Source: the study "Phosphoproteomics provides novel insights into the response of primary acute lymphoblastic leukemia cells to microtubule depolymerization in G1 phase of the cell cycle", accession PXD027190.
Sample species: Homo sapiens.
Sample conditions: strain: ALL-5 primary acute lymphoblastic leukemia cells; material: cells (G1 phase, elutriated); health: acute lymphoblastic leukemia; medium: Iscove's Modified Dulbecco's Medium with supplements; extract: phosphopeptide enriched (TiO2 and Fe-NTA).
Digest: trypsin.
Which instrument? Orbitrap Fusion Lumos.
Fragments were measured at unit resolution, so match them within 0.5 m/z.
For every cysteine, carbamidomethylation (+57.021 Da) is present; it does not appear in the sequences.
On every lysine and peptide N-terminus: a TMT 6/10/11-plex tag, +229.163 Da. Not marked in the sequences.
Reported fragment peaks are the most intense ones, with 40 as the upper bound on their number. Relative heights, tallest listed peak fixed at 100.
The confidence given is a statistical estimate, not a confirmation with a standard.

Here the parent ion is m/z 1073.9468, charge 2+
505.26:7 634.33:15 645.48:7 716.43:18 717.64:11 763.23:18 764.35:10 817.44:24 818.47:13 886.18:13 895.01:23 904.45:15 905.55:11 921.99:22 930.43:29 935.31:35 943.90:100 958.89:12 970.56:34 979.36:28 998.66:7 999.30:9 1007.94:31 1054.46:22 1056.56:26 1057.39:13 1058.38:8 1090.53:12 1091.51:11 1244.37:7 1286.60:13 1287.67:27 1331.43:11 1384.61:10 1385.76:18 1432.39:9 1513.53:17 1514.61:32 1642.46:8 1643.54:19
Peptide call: TAENATSGET(ph)LEENEAGD
Reliability: 80%
Alternative assignments: TAENATS(ph)GETLEENEAGD, 10%
Precursor neutral mass: 2145.879 Da
Fragment annotation (top candidate): y5+ at 505.26, y6+ at 634.33, b4+ at 645.48, b5+ at 716.43, y7+ at 763.23, y7+ isotope at 764.35, b6+ at 817.44, b6+ isotope at 818.47, b7+ at 904.45, y9+ at 1057.39, y9+ isotope at 1058.38, b9+ at 1090.53, b11-H3PO4+ at 1286.60, b11+ at 1384.61, b12+ at 1513.53